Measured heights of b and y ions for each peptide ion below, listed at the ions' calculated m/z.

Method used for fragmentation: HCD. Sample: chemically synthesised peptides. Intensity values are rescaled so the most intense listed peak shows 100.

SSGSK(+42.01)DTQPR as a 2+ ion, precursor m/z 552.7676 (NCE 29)
175.07	17	b2
272.17	100	y2
393.71	34	y6^2+
400.23	13	y3
437.22	16	y7^2+
465.74	16	y8^2+
501.28	34	y4
616.30	93	y5
786.41	21	y6
873.44	31	y7
930.46	52	y8

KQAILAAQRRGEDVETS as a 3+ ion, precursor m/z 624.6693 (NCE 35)
106.05	10	y1
207.10	11	y2
257.16	4	b2
328.20	2	b3
441.28	1	b4
624.30	5	y11^2+
659.82	4	y12^2+
716.36	14	y13^2+
719.40	12	b13^2+
772.90	17	y14^2+
808.42	100	y15^2+
833.46	8	b15^2+
872.45	87	y16^2+

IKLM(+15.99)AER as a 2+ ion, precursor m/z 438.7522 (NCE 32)
175.12	28	y1
242.19	19	b2
304.16	2	y2
318.16	3	y5^2+
355.27	9	b3
375.20	14	y3
382.21	85	y6^2+
522.23	31	y4
635.32	100	y5
763.41	16	y6